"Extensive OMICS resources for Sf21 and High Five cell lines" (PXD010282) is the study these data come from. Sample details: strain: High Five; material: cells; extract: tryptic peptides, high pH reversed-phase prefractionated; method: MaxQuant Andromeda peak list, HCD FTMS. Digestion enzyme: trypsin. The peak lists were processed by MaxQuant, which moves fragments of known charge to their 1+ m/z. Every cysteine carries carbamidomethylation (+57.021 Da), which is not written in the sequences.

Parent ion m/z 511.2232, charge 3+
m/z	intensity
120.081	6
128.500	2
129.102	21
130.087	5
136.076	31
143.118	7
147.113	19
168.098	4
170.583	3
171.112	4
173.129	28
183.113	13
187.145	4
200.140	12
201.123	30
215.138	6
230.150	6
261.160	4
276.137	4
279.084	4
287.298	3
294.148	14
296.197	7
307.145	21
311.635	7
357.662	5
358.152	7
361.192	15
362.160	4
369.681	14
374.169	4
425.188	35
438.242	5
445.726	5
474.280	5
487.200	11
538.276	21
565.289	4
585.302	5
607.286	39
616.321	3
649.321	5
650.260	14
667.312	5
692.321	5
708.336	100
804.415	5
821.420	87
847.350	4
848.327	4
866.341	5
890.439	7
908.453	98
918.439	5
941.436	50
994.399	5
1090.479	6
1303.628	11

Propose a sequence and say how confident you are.
YGHEYTNELMM[Oxidation]K
Match confidence: 98%

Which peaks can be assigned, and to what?
147.113 y1 | 294.148 y2 | 425.188 y3 | 538.276 y4 | 667.312 y5 | 358.152 b3 | 487.200 b4 | 650.260 b5 | 994.399 b8 | 129.102 y1-H2O | 130.087 y1-NH3 | 230.150 y2-CH4SO | 276.137 y2-H2O | 361.192 y3-CH4SO | 847.350 b7-H2O | 848.327 b7-NH3 | 136.076 immonium Y

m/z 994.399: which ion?
The ion b8 accounts for m/z 994.399: the first 8 residues (YGHEYTNE), charge 1+.

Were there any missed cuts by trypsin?
No site was missed.